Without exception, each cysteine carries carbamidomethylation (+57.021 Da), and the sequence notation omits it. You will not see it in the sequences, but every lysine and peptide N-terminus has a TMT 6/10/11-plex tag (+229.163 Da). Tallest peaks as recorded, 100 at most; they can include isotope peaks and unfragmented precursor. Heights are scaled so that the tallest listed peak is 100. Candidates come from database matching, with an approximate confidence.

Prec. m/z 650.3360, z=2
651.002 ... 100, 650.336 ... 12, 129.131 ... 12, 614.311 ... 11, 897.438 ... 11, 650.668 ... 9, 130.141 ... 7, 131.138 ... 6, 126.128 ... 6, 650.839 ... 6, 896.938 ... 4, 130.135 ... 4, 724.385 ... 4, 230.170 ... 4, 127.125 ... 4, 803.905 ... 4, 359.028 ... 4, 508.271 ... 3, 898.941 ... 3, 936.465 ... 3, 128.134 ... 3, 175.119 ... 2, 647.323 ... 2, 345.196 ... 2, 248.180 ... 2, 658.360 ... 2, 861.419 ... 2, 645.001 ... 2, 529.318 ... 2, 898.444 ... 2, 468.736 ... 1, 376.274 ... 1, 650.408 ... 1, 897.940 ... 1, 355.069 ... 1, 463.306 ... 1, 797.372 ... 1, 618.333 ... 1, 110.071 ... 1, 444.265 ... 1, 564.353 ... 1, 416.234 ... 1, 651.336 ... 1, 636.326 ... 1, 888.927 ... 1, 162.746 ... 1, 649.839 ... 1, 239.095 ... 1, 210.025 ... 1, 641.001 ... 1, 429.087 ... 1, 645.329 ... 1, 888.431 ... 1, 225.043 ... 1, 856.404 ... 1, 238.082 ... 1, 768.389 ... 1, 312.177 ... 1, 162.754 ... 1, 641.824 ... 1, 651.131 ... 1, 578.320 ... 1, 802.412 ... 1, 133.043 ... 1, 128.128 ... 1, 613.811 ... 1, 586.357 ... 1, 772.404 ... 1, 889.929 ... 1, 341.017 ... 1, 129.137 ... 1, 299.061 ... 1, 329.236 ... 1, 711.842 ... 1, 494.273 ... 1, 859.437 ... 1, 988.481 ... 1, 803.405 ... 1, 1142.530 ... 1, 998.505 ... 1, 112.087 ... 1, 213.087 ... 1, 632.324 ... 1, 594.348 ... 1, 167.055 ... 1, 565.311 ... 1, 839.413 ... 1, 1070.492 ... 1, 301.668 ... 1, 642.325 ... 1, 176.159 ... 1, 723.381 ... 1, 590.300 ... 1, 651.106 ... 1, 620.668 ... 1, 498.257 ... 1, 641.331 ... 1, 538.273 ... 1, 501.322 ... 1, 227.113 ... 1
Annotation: y1 = 175.119, y2 = 312.177, y3 = 498.257, y6 = 856.404, b1 = 329.236, b2 = 444.265, b5 = 802.412, precursor-H2O++ = 641.331, precursor-NH3++ = 641.824, precursor++ = 650.336, immonium H = 110.071, immonium R-NH3 = 112.087, cleaved tag = 230.170, reporter = 126.128, reporter = 127.125, reporter = 128.128, reporter = 128.134, reporter = 129.131, reporter = 129.137, reporter = 130.135, reporter = 130.141, reporter = 131.138, precursor-NH3++ 13C = 642.325, precursor++ 13C = 650.839
Peptide matches:
- VDQTEWHR: probable, 90%
PTMs: only the fixed ones | Elemental formula: C54[13C]4H87N16[15N]O17 | Precursor error: +0.3 ppm | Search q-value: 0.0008 | From protein: Single-stranded DNA-binding protein (DQK91_13305, A0A6P1ZJ08) | Residues the ladder does not order: Q3-E5

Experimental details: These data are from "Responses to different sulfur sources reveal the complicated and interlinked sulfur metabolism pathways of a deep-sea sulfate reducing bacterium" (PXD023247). Taxon: Oceanidesulfovibrio marinus. Conditions of this sample: run type: fraction series; strain: CS1; material: cells. Protease: trypsin. Spectra were recorded on Q Exactive Plus using HCD fragmentation.